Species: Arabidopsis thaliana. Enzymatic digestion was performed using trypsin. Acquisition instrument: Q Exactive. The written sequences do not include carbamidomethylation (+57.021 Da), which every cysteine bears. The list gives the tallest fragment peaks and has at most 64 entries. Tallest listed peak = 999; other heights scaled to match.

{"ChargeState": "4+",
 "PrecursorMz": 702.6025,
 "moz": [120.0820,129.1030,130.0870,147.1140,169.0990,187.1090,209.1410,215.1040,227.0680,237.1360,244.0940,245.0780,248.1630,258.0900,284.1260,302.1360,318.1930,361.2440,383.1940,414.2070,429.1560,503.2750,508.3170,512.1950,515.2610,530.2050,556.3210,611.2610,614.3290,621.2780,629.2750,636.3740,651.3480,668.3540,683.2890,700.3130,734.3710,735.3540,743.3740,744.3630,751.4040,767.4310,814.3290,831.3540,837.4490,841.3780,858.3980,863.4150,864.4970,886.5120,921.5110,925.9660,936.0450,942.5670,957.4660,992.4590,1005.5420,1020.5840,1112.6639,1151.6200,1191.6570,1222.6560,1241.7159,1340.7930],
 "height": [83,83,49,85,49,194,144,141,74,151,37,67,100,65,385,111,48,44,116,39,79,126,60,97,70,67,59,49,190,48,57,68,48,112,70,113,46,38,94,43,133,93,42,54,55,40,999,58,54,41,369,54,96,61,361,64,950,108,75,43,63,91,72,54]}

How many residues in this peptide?
The peptide has 25 residues.

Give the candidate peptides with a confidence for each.
RQETVEDVPCGNTVAMVGLDQFITK
Confidence in the match: 99%

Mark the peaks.
858.40 (b7), 921.51 (y8), 957.47 (b8), 187.11 (internal DV-CO), 614.33 (b5), 215.10 (internal DV), 751.40 (y6), 1020.58 (y9), 248.16 (y2), 743.37 (b6), 1222.66 (y11), 147.11 (y1), 120.08 (immonium F), 129.10 (y1-H2O), 429.16 (internal PCGN), 227.07 (internal ED-H2O), 515.26 (b4), 636.37 (y5), 245.08 (internal ED), 530.21 (internal PCGNT), 258.09 (internal PC), 508.32 (y4), 629.28 (internal PCGNTV), 925.97 (y17^2+), 864.50 (y7), 130.09 (y1-NH3), 734.37 (y6-NH3), 361.24 (y3), 1151.62 (y10), 841.38 (b7-NH3), 414.21 (b3), 244.09 (internal DQ)

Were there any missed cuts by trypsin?
The count is 1, after R1.

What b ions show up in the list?
b3, b4, b5, b6, b7 and b8.

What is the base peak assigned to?
The peak at m/z 858.3980 is assigned to b7, which represents the first 7 residues (RQETVED), charge 1+.